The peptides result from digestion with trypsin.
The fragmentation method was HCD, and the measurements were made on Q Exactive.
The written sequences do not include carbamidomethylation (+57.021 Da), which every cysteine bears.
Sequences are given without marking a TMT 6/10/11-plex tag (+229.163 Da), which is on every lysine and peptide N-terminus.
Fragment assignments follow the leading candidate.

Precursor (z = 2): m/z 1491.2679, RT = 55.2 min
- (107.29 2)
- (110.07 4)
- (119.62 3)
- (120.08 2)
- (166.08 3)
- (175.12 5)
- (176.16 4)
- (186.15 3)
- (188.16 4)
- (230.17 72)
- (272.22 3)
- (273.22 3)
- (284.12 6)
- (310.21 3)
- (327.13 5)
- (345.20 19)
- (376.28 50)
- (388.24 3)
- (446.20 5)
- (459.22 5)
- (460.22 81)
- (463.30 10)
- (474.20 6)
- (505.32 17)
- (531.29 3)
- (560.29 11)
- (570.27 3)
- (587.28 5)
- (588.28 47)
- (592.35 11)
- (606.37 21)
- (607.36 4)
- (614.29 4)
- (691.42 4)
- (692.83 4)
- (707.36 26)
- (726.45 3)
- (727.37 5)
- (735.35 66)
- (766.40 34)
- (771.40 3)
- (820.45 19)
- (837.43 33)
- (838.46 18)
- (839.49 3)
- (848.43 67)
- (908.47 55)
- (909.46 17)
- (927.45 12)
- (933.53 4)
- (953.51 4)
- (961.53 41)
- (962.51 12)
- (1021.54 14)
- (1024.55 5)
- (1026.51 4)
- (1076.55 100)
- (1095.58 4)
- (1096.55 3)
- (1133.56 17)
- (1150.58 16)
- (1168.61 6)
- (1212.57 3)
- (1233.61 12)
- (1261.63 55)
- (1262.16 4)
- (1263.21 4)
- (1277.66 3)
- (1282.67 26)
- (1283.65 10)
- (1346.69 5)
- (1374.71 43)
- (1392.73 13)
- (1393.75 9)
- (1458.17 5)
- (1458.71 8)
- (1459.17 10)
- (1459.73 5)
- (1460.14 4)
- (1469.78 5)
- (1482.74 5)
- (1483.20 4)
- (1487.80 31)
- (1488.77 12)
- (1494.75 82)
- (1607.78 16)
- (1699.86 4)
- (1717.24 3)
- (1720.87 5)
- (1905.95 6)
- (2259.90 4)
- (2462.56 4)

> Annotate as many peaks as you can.
* 1076.55 = b7
* 1494.75 = y11
* 460.22 = b2
* 230.17 = whole tag
* 848.43 = b5
* 735.35 = b4
* 908.47 = y6
* 1261.63 = b9
* 376.28 = y1
* 588.28 = b3
* 1374.71 = b10
* 961.53 = b6
* 766.40 = y4
* 837.43 = y5
* 1487.80 = b11
* 707.36 = a4
* 1282.67 = y9
* 606.37 = y3
* 345.20 = b1
* 1133.56 = b8
* 505.32 = y2
* 560.29 = a3
* 474.20 = internal PDNF
* 1168.61 = y8
* 587.28 = internal PDNFI
* 1469.78 = b11-H2O
* 327.13 = internal PDN
* 1482.74 = precursor-NH3(2+)
* 1699.86 = b13
* 933.53 = a6
* 570.27 = b3-H2O
* 120.08 = immonium F

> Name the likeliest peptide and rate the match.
{"DDQFLLDGQLLPDNFIAACTEK": 0.99}